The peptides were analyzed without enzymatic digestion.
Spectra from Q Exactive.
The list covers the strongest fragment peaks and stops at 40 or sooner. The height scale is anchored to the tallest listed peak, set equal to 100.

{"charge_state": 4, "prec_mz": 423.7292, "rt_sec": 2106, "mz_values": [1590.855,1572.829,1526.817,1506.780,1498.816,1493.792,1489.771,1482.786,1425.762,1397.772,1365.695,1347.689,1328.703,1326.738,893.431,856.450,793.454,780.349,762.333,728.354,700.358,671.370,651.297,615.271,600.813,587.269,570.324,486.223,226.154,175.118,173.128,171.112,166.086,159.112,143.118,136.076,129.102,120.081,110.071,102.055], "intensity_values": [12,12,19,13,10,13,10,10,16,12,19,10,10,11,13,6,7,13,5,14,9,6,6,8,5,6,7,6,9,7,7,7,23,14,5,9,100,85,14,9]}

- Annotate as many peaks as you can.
  102.055 E immonium; 120.081 F immonium; 166.086 y_1; 171.112 a_2; 226.154 internal PK; 570.324 internal PKGSSL; 671.370 b_7; 762.333 y_6-H2O; 780.349 y_6; 893.431 y_7; 1326.738 b_12; 1347.689 y_12-H2O; 1365.695 y_12; 1397.772 b_13; 1493.792 y_13; 1498.816 a_14; 1526.817 b_14; 1572.829 y_14-H2O; 1590.855 y_14

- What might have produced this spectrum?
  TPKGSSLKIEERAEF (very strong)